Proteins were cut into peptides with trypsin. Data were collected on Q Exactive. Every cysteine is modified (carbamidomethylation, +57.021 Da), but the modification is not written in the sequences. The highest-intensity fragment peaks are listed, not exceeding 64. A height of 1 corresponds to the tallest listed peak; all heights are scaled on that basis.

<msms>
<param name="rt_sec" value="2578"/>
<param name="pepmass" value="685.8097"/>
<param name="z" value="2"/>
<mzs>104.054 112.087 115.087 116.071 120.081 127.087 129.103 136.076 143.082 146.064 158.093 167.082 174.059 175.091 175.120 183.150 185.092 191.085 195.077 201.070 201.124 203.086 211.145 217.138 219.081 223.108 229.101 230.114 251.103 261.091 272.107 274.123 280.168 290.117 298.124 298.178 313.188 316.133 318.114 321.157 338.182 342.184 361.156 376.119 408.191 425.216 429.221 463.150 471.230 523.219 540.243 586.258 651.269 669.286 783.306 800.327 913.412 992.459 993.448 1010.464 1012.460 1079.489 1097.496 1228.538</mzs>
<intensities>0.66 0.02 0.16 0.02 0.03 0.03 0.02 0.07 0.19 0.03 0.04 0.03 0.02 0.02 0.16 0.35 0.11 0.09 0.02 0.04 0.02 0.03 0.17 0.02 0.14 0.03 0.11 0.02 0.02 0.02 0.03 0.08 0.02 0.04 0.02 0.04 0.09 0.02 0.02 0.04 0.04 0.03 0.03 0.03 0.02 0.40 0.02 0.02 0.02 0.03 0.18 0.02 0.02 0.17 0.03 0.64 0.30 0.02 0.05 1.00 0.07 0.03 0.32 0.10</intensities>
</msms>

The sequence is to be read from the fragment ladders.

The precursor's neutral mass is 1369.605 Da, given m/z 685.8097 and charge 2+.

y series, C-terminal end first, starting from the mass of water plus a proton (19.018):
y1 175.120: +156.102 = R
y2 338.182: +163.062 = Y
y3 425.216: +87.034 = S
y4 540.243: +115.027 = D
y5 669.286: +129.043 = E
y6 800.327: +131.041 = M
y7 913.412: +113.085 = L/I
y8 1010.464: +97.052 = P
y9 1097.496: +87.032 = S
y10 1228.538: +131.042 = M
From the last y ion to the intact peptide (MH+): 142.07 = possibly A + A

b ladder, read from the N-terminal end, beginning with a proton (1.007):
b2 143.082: +142.075 = possibly A + A
b3 274.123: +131.041 = M
b4 361.156: +87.033 = S

Together the steps give {142.075}MSPLMEDSYR, with each open stretch written as its mass. L stands for leucine or isoleucine, which have the same mass.

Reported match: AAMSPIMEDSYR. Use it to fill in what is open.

The gap of 142.075 is AA, calculated 142.074.
The whole peptide comes to 1369.601 Da, against 1369.605 measured.

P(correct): 99%
Annotation: 175.120 y1 | 338.182 y2 | 425.216 y3 | 540.243 y4 | 669.286 y5 | 800.327 y6 | 913.412 y7 | 1010.464 y8 | 1097.496 y9 | 1228.538 y10 | 143.082 b2 | 274.123 b3 | 361.156 b4 | 158.093 y1-NH3 | 321.157 y2-NH3 | 408.191 y3-NH3 | 523.219 y4-NH3 | 651.269 y5-H2O | 783.306 y6-NH3 | 992.459 y8-H2O | 1079.489 y9-H2O | 115.087 a2 | 167.082 internal SP-H2O | 175.091 internal AM-CO | 183.150 internal PI-CO | 185.092 internal SP | 191.085 internal MS-CO | 201.070 internal MS-H2O | 203.086 internal AM | 211.145 internal PI | 219.081 internal MS | 223.108 internal SY-CO | 251.103 internal SY | 261.091 internal ME | 272.107 internal AMS-H2O | 280.168 internal SPI-H2O | 290.117 internal AMS | 298.124 internal MSP-H2O | 298.178 internal SPI | 316.133 internal MSP | 342.184 internal PIM | 376.119 internal MED | 429.221 internal MSPI | 463.150 internal MEDS | 471.230 internal PIME | 586.258 internal PIMED | 104.054 immonium M | 112.087 immonium R-NH3 | 136.076 immonium Y